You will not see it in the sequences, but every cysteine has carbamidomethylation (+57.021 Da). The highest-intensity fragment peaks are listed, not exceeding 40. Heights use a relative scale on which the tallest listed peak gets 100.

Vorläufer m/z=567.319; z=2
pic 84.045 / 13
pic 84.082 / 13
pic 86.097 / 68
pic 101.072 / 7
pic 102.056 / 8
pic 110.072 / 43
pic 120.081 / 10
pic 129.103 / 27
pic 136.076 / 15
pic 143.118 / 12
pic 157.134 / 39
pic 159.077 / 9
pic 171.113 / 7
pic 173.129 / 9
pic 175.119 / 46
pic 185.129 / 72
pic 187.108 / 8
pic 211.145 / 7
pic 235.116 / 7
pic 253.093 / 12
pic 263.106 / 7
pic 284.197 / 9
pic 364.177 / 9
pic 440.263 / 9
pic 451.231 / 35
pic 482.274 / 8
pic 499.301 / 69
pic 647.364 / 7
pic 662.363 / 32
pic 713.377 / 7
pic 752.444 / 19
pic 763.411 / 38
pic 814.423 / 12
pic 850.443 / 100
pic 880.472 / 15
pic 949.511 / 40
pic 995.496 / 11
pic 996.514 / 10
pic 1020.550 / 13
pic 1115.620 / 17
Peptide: LAVSTYPVQR [near certain, 99%]
Modifications: none
Elemental formula: C51H84N14O15
Theoretical neutral mass: 1132.6241 Da
Backbone bonds with an ion: 7 of 9
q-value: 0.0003
From protein: tRNA pseudouridine synthase B (truB, A0A7H8UCP4)
Residues: 203-212
Organism: Enterobacter cloacae
Neutral mass: 1132.623 Da
Identified fragments: imm. Q-NH3 (84.045), imm. L/I (86.097), imm. Q (101.072), imm. Y (136.076), internal AV-CO (143.118), a2+ (157.134), internal AV (171.113), y1+ (175.119), b2+ (185.129), internal VS (187.108), b3+ (284.197), y4-NH3+ (482.274), y4+ (499.301), y5+ (662.363), y6+ (763.411), y7+ (850.443), y8+ (949.511), y9+ (1020.550)

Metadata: Sample organism: Enterobacter cloacae. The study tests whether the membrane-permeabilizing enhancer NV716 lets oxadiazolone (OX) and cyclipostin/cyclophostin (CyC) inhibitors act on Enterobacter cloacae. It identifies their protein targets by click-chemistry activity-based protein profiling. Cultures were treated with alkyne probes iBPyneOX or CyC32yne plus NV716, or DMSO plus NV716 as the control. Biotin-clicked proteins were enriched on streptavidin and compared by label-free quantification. Conditions of this sample: strain: ATCC 23355; material: cell lysate; extract: streptavidin enrichment of click-labelled proteins. enzyme=trypsin. The instrument in this experiment was Q Exactive Plus. Peaks come from MaxQuant's processed lists, in which most multiply charged fragments are given as 1+.